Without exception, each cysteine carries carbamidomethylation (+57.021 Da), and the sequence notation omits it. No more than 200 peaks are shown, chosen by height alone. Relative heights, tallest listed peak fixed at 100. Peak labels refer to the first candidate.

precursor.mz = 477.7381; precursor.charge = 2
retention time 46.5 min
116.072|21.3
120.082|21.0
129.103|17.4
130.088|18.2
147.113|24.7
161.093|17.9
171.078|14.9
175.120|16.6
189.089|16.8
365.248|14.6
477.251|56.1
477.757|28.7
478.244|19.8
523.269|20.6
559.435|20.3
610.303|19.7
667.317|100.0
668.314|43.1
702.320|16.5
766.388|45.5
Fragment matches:
y1 175.120
y5 523.269
y6 610.303
y7 667.317
y8 766.388
b2 189.089
b2-18 171.078
a2 161.093
immonium F 120.082
y7 M+1 668.314
Potential peptides: {"STVGSGFGSR": "99%"}
Modified residues: none; Precursor error: +5.2 ppm; Explained intensity: 57%; Backbone bonds with an ion: 5 of 9; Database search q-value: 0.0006; Neutral mass: 953.462 Da

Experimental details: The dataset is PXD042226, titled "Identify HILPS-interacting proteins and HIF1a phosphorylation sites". Material from Homo sapiens was analysed. enzyme=trypsin. The measurements used Q Exactive as the mass spectrometer and HCD for fragmentation.